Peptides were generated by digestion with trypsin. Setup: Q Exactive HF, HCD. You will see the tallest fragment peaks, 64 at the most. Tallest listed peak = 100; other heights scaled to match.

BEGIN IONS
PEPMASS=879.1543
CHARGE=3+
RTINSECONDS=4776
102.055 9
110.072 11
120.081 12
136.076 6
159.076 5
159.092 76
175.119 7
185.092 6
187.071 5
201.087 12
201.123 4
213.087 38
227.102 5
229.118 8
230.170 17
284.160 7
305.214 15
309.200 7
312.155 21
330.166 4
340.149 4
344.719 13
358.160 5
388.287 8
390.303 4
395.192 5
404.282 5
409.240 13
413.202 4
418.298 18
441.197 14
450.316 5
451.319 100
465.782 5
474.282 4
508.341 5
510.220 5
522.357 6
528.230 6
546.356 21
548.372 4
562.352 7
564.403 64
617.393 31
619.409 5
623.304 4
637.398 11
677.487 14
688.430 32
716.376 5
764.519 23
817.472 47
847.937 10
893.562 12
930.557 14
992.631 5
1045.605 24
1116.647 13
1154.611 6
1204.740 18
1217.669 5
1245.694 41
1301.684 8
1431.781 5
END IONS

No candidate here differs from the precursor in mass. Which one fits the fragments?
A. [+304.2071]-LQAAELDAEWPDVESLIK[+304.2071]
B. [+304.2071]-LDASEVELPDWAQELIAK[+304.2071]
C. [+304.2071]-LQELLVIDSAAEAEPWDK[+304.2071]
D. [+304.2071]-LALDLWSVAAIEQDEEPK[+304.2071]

Option A.

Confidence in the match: near certain
Peak identities: y1 = 451.32; y2 = 564.40; y3 = 677.49; y4 = 764.52; y5 = 893.56; y6 = 992.63; b1 = 418.30; b2 = 546.36; b3 = 617.39; b4 = 688.43; b5 = 817.47; b6 = 930.56; a1 = 390.30; int DA-CO = 159.08; int PD-CO = 185.09; int DA = 187.07; int AE = 201.09; int SL = 201.12; int PD = 213.09; int LD = 229.12; int PDV = 312.16; int ESL = 330.17; int ELD-H2O = 340.15; int ELD = 358.16; int PDVE = 441.20; int PDVES = 528.23; imm. E = 102.06; imm. W = 159.09; cleaved tag = 305.21